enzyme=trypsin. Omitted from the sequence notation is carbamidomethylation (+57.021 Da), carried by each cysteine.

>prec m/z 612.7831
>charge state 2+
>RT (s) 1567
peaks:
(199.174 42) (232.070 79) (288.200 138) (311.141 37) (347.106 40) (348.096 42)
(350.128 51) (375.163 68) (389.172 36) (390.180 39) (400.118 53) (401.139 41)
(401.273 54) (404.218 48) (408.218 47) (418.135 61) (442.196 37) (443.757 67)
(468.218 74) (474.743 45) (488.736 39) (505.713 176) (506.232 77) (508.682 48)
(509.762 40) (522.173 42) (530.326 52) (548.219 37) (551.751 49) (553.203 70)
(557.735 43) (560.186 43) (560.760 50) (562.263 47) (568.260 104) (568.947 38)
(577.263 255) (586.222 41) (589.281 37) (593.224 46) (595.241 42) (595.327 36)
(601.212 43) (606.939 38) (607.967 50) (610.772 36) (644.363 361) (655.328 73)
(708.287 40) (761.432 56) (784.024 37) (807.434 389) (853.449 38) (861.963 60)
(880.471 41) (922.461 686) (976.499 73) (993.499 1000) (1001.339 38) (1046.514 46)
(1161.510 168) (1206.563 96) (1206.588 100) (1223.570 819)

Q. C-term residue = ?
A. Arginine [R].

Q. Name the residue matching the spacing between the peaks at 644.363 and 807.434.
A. Observed difference: 163.071. Matching residue: tyrosine (Y). Residue mass: 163.063.

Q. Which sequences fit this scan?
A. ACADYNEIIR
Probability correct: 0.99

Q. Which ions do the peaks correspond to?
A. b2 (232.070), y2 (288.200), b4-H2O (400.118), y6 2+ (404.218), b4 (418.135), y8-NH3 2+ (488.736), y4 (530.326), y9-H2O 2+ (568.260), y9 2+ (577.263), y5 (644.363), y6 (807.434), y7 (922.461), y8 (993.499)

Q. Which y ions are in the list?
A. y2, y4, y5, y6, y7, y8 and y9.